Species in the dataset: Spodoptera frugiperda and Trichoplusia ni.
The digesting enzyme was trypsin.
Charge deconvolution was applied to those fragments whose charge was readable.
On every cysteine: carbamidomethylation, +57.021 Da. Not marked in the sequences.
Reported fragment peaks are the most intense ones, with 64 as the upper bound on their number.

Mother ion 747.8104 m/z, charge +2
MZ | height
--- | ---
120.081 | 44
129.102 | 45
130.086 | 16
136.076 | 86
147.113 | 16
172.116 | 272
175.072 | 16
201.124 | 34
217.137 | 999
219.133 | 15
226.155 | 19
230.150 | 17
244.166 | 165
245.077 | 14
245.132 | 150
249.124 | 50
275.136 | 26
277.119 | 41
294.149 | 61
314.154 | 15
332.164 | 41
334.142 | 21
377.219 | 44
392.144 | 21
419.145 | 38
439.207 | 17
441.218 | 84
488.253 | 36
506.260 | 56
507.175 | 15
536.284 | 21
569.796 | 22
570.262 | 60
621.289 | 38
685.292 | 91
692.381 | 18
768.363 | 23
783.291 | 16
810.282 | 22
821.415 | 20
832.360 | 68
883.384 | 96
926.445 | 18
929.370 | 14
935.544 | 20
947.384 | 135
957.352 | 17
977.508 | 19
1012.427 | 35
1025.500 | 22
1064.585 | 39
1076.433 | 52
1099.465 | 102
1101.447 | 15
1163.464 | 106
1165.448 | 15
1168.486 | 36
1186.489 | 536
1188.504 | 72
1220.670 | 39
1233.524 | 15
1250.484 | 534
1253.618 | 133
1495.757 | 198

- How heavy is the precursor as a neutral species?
  It is 1493.606 Da, since (m/z − 1.00728) × 2 gives that value.

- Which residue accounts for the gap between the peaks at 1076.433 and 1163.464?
  The observed gap, 87.031, agrees with the residue mass of serine (S), 87.032.

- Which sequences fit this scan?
  MISSEN(+0.98)FDEFM(+15.99)K, probability 0.99

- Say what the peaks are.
  F immonium at 120.081 | y1-H2O at 129.102 | y1-NH3 at 130.086 | y1 at 147.113 | internal SS at 175.072 | internal IS at 201.124 | a2 at 217.137 | y2-CH4SO at 230.150 | internal EN(+0.98) at 245.077 | b2 at 245.132 | y2-NH3 at 277.119 | y2 at 294.149 | b3-H2O at 314.154 | b3 at 332.164 | y3-CH4SO at 377.219 | internal EN(+0.98)F at 392.144 | internal SSEN(+0.98) at 419.145 | y3 at 441.218 | y4-CH4SO at 506.260 | internal EN(+0.98)FD at 507.175 | y4 at 570.262 | y5-CH4SO at 621.289 | y5 at 685.292 | y6-CH4SO at 768.363 | y6 at 832.360 | y7-CH4SO at 883.384 | y7-H2O at 929.370 | y7 at 947.384 | y8-CH4SO at 1012.427 | y8 at 1076.433 | y9-CH4SO at 1099.465 | y9 at 1163.464 | y10-CH4SO at 1186.489 | y10 at 1250.484